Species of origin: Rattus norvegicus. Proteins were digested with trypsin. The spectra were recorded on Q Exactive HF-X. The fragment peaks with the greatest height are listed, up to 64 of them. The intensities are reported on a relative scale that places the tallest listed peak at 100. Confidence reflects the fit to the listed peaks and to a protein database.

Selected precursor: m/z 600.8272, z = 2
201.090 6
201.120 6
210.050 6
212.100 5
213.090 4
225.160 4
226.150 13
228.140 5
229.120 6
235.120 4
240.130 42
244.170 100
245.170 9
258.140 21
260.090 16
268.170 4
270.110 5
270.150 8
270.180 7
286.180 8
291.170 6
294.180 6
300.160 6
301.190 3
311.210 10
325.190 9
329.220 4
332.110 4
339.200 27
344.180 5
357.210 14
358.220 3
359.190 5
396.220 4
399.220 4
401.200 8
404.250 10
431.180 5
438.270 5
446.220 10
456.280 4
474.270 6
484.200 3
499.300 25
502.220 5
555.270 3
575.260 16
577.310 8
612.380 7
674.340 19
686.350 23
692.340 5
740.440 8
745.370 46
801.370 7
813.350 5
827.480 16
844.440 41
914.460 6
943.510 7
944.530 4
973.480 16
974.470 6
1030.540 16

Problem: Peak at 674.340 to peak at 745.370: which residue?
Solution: The peaks are 71.030 apart, matching alanine (A) with residue mass 71.037.

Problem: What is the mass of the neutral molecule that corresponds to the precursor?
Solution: M = (m/z − 1.00728) × 2 = 1199.640 Da.

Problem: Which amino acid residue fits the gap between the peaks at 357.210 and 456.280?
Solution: The interval measures 99.070 and matches valine (V), residue mass 99.068.

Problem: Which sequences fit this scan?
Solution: GISVVAVESDPK
Confidence: 0.99

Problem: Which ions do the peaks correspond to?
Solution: 240.130 is b3-H2O | 244.170 is y2 | 258.140 is b3 | 270.180 is int. VVA | 329.220 is a4 | 332.110 is int. ESD | 339.200 is b4-H2O | 357.210 is b4 | 359.190 is y3 | 399.220 is int. VAVE | 438.270 is b5-H2O | 446.220 is y4 | 456.280 is b5 | 575.260 is y5 | 674.340 is y6 | 745.370 is y7 | 844.440 is y8 | 943.510 is y9 | 1030.540 is y10

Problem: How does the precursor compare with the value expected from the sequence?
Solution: Expected m/z 600.8272; deviation +0.1 ppm.

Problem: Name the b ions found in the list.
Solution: b3, b4 and b5.

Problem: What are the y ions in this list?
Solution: y2, y3, y4, y5, y6, y7, y8, y9 and y10.